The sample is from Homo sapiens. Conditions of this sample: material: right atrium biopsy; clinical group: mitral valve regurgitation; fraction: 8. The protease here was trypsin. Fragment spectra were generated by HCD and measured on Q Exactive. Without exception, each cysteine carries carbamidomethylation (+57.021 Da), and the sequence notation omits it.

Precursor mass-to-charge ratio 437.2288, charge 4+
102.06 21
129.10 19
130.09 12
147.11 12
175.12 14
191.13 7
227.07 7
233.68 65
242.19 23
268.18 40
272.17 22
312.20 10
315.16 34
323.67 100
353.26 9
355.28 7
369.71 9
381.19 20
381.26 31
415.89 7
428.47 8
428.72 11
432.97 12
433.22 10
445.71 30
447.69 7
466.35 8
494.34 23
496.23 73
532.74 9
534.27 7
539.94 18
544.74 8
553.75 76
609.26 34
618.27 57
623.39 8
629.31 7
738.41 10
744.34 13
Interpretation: KRLIEDTEDW[Dioxidation]RPR
Estimated confidence: 90%
Mods: dioxidation on W10
Theoretical neutral mass: 1744.8856 Da
Explained intensity: 76%
Bonds covered: 9 of 12
Measured neutral mass: 1744.886 Da
Stretches of unproven order: R2-I4, W10-R11
Ions assigned:
102.06 E immonium
175.12 y1
191.13 b3-NH3++
268.18 b2-NH3
272.17 y2
312.20 b5-NH3++
315.16 y4-NH3++
323.67 y4++
369.71 b6-NH3++
381.19 y5++
381.26 b3-NH3
432.97 prec-NH3++++
433.22 prec-NH3++++ isotope
445.71 y6++
494.34 b4-NH3
496.23 y7++
539.94 y12+++
544.74 y8-H2O++
553.75 y8++
609.26 y9-H2O++
618.27 y9++
623.39 b5-NH3
629.31 y4-NH3
738.41 b6-NH3
744.34 y5-NH3